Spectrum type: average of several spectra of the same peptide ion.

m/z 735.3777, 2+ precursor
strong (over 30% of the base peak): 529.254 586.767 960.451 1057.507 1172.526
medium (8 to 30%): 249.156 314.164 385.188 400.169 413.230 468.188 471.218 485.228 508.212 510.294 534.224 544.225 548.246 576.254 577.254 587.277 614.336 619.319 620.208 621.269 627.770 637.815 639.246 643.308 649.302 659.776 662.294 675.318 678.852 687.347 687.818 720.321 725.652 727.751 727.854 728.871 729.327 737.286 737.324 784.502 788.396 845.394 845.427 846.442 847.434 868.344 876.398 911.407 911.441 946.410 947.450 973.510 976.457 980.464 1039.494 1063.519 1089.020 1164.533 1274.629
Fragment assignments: 576.254 y5; 675.318 y6 +V; 788.396 y7 +L; 845.427 y8 +G; 960.451 y9 +N(deam); 1057.507 y10 +P; 529.254 y10^2; 1172.526 y11 +D; 586.767 y11^2; 643.308 y12^2 +L; 413.230 b4; 1039.494 y10-H2O; 587.277 y11^2 M+1; 846.442 y8 M+1
First choice: ALLDPN(deam)GLVNEGEK, probability 99%
Modified residues: deamidation on N6
Chemical formula: C63H104N16O24
Calculated monoisotopic mass: 1468.7409 Da
Share of listed intensity explained: 40%
Bond coverage: 8 of 13

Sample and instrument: The sample comes from Zea mays. Fragmentation mode: CID.